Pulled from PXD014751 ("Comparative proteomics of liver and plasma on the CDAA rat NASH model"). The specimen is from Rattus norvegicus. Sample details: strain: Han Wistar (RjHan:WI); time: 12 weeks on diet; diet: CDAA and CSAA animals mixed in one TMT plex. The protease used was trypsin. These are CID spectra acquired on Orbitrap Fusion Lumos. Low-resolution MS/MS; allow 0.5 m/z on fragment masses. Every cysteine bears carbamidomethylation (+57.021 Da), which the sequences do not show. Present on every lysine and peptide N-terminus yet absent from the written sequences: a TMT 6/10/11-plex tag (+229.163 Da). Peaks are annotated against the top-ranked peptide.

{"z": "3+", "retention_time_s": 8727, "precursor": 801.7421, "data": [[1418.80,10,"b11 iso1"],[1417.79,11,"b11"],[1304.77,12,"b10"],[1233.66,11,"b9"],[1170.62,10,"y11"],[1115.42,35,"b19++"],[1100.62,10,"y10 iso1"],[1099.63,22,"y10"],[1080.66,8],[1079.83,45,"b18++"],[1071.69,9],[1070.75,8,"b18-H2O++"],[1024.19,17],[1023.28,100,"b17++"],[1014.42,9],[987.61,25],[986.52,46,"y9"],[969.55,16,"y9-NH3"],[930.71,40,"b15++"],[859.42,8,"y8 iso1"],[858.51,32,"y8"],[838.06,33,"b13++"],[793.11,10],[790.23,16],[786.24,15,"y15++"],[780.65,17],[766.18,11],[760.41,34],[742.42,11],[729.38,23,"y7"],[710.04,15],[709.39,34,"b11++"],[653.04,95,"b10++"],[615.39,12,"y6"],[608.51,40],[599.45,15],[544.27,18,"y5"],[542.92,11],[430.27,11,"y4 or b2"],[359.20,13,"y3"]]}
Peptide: ISDQCP[Oxidation]SSLAIQENANALAR (moderate, 70%)